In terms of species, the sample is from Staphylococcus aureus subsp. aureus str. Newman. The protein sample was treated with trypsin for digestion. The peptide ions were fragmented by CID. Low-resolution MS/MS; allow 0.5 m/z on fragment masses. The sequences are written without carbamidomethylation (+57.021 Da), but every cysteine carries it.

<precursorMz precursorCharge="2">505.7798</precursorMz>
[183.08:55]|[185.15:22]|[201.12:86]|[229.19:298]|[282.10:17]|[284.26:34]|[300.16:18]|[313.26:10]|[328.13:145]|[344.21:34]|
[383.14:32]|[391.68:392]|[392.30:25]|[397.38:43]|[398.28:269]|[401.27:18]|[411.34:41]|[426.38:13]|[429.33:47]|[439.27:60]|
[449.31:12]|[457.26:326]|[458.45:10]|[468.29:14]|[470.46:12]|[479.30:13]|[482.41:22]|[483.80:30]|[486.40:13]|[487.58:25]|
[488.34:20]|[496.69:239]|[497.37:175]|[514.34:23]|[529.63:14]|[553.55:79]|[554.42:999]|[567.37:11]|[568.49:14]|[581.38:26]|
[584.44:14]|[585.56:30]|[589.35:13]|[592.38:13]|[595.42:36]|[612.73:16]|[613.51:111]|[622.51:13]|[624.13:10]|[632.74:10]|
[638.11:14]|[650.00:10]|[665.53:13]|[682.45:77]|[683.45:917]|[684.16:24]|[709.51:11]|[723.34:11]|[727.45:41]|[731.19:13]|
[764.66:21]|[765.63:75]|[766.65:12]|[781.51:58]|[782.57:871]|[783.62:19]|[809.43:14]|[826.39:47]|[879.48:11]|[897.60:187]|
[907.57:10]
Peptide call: IDVEGVNVR[Label:13C(6)15N(4)]
Posterior probability: 99%
Precursor error: +1.8 ppm
Bond coverage: 8 of 8
Source protein: Translation initiation factor IF-2 (infB, A6QGG8)
Residues: 529-537
Species: Staphylococcus aureus
Observed mass: 1009.545 Da
Fragment assignments: 554.42 is y5, 683.45 is y6, 782.57 is y7, 391.68 is y7^2, 457.26 is b4, 229.19 is b2, 398.28 is y3, 496.69 is prec-H2O^2, 897.60 is y8, 497.37 is y4, 328.13 is b3, 613.51 is b6, 201.12 is a2, 439.27 is b4-H2O, 429.33 is a4, 826.39 is b8, 727.45 is b7, 595.42 is b6-H2O, 284.26 is y2, 514.34 is b5, 185.15 is y1, 783.62 is y7+i, 458.45 is b4+i